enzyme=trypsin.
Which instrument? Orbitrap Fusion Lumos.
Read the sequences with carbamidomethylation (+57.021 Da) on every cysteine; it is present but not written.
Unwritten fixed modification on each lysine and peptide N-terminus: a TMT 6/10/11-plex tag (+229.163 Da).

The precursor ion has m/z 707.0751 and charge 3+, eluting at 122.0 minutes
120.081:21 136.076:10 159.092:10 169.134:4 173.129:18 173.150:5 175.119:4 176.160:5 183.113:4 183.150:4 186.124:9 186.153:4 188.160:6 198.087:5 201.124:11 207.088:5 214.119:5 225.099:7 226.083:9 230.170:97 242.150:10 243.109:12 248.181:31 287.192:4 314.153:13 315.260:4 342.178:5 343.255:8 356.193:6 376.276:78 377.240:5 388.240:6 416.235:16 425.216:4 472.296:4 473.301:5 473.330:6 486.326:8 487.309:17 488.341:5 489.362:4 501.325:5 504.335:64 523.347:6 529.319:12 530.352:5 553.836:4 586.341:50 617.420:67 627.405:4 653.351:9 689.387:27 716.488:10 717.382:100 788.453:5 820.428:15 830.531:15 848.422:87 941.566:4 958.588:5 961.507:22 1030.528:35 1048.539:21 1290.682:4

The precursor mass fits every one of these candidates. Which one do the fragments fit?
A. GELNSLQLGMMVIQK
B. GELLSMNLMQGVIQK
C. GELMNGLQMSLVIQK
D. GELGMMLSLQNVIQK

GELGMMLSLQNVIQK, listed as D. Matched b and y ion counts: 7 for A, 7 for B, 7 for C and 14 for D.

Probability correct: 0.99
Annotated peaks: 173.129 internal LS-CO, 183.113 internal LS-H2O, 186.124 internal NV-CO, 201.124 internal LS, 214.119 internal NV, 230.170 tag ion, 242.150 internal LQ, 243.109 internal QN, 287.192 b1, 342.178 internal QNV, 356.193 internal LQN, 376.276 y1, 388.240 a2, 416.235 b2, 486.326 y2-H2O, 487.309 y2-NH3, 501.325 a3, 504.335 y2, 529.319 b3, 586.341 b4, 617.420 y3, 689.387 a5, 716.488 y4, 717.382 b5, 820.428 a6, 830.531 y5, 848.422 b6, 941.566 y6-NH3, 958.588 y6, 961.507 b7, 1030.528 b8-H2O, 1048.539 b8